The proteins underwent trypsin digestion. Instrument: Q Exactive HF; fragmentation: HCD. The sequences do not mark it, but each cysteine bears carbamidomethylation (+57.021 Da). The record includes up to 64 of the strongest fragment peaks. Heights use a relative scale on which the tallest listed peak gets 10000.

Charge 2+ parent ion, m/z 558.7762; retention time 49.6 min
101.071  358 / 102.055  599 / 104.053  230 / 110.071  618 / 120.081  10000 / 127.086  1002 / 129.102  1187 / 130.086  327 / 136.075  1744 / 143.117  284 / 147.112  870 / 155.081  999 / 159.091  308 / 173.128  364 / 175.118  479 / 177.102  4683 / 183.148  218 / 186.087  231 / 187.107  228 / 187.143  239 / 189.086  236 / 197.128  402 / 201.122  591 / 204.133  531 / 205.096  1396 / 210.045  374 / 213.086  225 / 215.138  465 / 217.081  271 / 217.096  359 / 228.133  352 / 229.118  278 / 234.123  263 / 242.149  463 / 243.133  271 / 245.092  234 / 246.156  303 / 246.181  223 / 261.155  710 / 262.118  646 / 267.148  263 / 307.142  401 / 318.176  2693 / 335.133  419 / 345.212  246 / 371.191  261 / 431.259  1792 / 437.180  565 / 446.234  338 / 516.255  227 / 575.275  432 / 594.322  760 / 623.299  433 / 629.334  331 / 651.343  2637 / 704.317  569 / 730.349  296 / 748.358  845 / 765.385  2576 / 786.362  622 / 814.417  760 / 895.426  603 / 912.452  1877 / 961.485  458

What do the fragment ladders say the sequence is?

In neutral form, the 2+ precursor at m/z 558.7762 has a mass of 1115.538 Da.

Start at 19.018 (water plus a proton) and follow the y series from the C-terminus:
y1 147.112: +128.094 = K
y2 204.133: +57.021 = G
y3 261.155: +57.022 = G
y4 318.176: +57.021 = G
y5 431.259: +113.083 = L/I
y6 594.322: +163.063 = Y
y7 651.343: +57.021 = G
y8 765.385: +114.042 = N
y9 912.452: +147.067 = F
Delta mass, final y ion to intact peptide (MH+): 204.09 = a gap that fits F + G (order open)

The steps fix [204.09 Da]FNGYLGGGK, where a mass stands for residues that they leave open. L stands for leucine or isoleucine, which have the same mass.

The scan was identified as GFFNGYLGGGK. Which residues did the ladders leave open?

204.09 Da is GF, whose residues add up to 204.090.
Whole peptide: calculated 1115.540 Da, measured 1115.538.

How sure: very high
Matched peaks: y1 147.11; y2 204.13; y3 261.16; y4 318.18; y5 431.26; y6 594.32; y7 651.34; y8 765.39; y9 912.45; b2 205.10; y1-H2O 129.10; y1-NH3 130.09; y2-NH3 187.11; y8-NH3 748.36; a2 177.10; int LGG 228.13; int FN-CO 234.12; int FN 262.12; int NGY 335.13; imm(F) 120.08; imm(Y) 136.08